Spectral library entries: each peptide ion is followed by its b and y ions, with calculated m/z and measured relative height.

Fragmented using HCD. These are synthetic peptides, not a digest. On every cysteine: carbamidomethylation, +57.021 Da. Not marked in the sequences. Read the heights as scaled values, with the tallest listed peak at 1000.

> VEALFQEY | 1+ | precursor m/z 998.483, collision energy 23
- 182.081 (80) (y1)
- 229.118 (20) (b2)
- 300.155 (230) (b3)
- 311.124 (60) (y2)
- 413.239 (280) (b4)
- 439.182 (470) (y3)
- 560.308 (390) (b5)
- 586.251 (480) (y4)
- 688.366 (670) (b6)
- 699.335 (190) (y5)
- 770.372 (200) (y6)
- 817.409 (1000) (b7)
- 899.415 (20) (y7)

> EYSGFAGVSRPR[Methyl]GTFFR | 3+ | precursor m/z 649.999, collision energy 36
- 175.119 (590) (y1)
- 293.113 (340) (b2)
- 322.187 (30) (y2)
- 380.145 (20) (b3)
- 437.167 (20) (b4)
- 447.751 (280) (y7^2)
- 469.256 (60) (y3)
- 525.801 (20) (y8^2)
- 569.317 (110) (y9^2)
- 570.303 (50) (y4)
- 618.852 (40) (y10^2)
- 627.325 (170) (y5)
- 647.362 (350) (y11^2)
- 682.881 (470) (y12^2)
- 756.415 (190) (y13^2)
- 784.926 (520) (y14^2)
- 813.905 (80) (b15^2)
- 828.442 (1000) (y15^2)
- 887.439 (190) (b16^2)
- 894.494 (80) (y7)
- 909.974 (90) (y16^2)
- 1054.495 (30) (b10)

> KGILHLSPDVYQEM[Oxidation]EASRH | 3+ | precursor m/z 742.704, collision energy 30
- 156.077 (1000) (y1)
- 299.208 (154) (b3)
- 373.666 (58) (y6^2)
- 375.237 (115) (b7^2)
- 399.210 (250) (y3)
- 412.292 (269) (b4)
- 438.187 (96) (y7^2)
- 470.247 (365) (y4)
- 481.277 (942) (b9^2)
- 502.217 (154) (y8^2)
- 530.811 (750) (b10^2)
- 549.351 (346) (b5)
- 583.748 (269) (y9^2)
- 599.290 (385) (y5)
- 612.343 (308) (b11^2)
- 633.283 (135) (y10^2)
- 662.435 (500) (b6)
- 676.372 (308) (b12^2)
- 739.322 (269) (y12^2)
- 740.893 (289) (b13^2)
- 746.325 (519) (y6)
- 749.467 (404) (b7)
- 782.838 (269) (y13^2)
- 839.380 (115) (y14^2)
- 875.368 (731) (y7)
- 907.910 (269) (y15^2)
- 961.547 (481) (b9)
- 1003.426 (404) (y8)
- 1036.017 (192) (b18^2)
- 1060.615 (731) (b10)
- 1166.490 (135) (y9)
- 1223.678 (404) (b11)

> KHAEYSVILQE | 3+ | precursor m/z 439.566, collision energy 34
- 148.060 (1000) (y1)
- 266.161 (80) (b2)
- 276.119 (50) (y2)
- 337.198 (40) (b3)
- 358.672 (60) (b6^2)
- 408.206 (210) (b7^2)
- 464.748 (50) (b8^2)
- 466.241 (50) (b4)
- 629.304 (50) (b5)
- 716.336 (140) (b6)
- 815.405 (550) (b7)
- 928.489 (260) (b8)
- 1041.573 (20) (b9)